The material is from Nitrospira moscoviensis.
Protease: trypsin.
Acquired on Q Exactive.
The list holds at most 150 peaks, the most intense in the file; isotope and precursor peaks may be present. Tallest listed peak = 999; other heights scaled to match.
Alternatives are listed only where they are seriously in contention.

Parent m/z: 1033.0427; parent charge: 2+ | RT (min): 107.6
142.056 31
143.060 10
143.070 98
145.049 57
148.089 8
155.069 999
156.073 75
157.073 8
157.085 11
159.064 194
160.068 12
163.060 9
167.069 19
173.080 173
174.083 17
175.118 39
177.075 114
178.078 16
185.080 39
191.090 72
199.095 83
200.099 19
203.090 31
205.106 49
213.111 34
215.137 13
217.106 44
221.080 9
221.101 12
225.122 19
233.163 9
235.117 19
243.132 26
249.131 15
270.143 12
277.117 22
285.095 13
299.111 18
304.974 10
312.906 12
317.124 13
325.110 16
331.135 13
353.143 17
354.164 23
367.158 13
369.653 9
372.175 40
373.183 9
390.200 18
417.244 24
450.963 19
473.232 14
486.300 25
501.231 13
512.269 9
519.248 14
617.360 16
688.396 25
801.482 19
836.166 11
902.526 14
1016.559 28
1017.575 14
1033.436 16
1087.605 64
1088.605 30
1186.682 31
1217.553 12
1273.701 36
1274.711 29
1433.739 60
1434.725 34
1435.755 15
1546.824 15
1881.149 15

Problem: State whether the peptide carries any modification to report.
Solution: Yes: carbamidomethylation on C6.

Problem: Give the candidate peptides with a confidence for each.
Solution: ELEFLC[Carbamidomethyl]SVANTIATVLER - probable, 90%

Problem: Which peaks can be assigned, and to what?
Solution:
y1	175.118
a2	215.137
b2-H2O	225.122
b2	243.132
b3-H2O	354.164
b3	372.175
y3	417.244
b4-H2O	501.231
b4	519.248
y5	617.360
y6	688.396
y7	801.482
y8	902.526
y9	1016.559
y10	1087.605
y10 isotope	1088.605
y11	1186.682
y12	1273.701
y12 isotope	1274.711
y13	1433.739
y14	1546.824

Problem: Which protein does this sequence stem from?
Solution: histidine kinase (NITMOv2_3002, A0A0K2GFP7), residues 291 to 308.